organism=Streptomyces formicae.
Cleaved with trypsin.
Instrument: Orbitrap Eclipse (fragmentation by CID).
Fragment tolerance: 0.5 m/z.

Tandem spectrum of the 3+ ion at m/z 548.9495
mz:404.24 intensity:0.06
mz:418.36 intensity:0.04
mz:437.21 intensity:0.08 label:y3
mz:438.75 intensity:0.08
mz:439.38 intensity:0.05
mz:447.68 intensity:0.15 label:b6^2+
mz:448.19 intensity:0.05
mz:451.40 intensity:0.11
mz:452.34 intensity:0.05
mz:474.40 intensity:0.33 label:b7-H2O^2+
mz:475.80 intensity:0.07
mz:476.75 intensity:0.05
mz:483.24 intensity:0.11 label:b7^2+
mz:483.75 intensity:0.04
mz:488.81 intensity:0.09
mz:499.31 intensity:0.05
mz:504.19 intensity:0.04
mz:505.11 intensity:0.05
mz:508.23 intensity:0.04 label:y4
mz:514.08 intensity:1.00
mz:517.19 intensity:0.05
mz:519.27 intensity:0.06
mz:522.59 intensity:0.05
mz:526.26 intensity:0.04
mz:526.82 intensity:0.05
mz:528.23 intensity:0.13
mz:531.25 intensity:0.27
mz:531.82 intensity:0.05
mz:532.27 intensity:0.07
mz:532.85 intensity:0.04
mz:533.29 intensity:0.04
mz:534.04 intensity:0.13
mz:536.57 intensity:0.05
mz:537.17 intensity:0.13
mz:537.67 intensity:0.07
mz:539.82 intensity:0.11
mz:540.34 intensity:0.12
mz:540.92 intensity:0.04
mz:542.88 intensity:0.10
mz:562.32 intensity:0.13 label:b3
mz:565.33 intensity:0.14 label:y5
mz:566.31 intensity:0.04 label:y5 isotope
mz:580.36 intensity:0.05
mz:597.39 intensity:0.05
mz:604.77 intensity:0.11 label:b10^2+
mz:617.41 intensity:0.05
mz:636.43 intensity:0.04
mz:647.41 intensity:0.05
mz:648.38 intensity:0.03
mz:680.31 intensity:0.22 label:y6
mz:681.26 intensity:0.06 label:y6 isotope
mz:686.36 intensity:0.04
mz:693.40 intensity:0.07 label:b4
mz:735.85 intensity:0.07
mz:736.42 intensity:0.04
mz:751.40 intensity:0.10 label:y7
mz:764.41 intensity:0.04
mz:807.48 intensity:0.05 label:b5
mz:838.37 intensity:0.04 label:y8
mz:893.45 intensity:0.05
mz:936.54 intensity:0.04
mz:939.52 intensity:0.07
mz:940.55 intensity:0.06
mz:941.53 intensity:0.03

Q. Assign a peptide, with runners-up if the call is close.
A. (tmtpro)-SVAMNSADGAYVR (99%)

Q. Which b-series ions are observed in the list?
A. b3, b4, b5, b6, b7 and b10.

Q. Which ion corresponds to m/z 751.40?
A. The ion y7 accounts for m/z 751.40: the last 7 residues (ADGAYVR), charge 1+.

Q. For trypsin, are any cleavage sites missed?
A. Missed sites: 0.